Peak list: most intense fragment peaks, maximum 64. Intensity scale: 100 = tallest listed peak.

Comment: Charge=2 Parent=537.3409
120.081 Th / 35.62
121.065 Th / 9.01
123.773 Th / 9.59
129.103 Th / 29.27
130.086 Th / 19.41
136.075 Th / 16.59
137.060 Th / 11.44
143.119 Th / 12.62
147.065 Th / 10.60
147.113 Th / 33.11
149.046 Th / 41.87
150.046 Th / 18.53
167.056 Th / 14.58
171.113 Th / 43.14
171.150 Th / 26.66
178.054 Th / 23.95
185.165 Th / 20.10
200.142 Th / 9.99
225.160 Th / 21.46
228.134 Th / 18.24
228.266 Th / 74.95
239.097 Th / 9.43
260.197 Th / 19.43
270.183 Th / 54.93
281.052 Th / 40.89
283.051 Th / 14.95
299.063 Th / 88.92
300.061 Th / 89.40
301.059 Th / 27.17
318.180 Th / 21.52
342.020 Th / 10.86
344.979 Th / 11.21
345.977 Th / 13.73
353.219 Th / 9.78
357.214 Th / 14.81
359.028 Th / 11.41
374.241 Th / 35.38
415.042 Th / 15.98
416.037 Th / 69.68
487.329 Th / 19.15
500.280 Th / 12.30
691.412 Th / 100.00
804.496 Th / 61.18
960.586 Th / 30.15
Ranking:
* LGVLGFLNLK [0.99]
Mods: none
Precursor error: +2.6 ppm
Backbone bonds with an ion: 8 of 9
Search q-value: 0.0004
Order taken from the database: G5-F6
Peak identities: 120.081: imm F, 129.103: y1-H2O, 130.086: y1-NH3, 143.119: a2, 147.113: y1, 171.113: b2, 260.197: y2, 270.183: b3, 318.180: internal LGF, 357.214: y3-NH3, 374.241: y3, 487.329: y4, 691.412: y6, 804.496: y7, 960.586: y9

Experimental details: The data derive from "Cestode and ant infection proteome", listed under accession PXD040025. The sample originates from Temnothorax nylanderi. The proteins were cleaved with trypsin. Acquisition details: instrument Q Exactive HF, fragmentation HCD.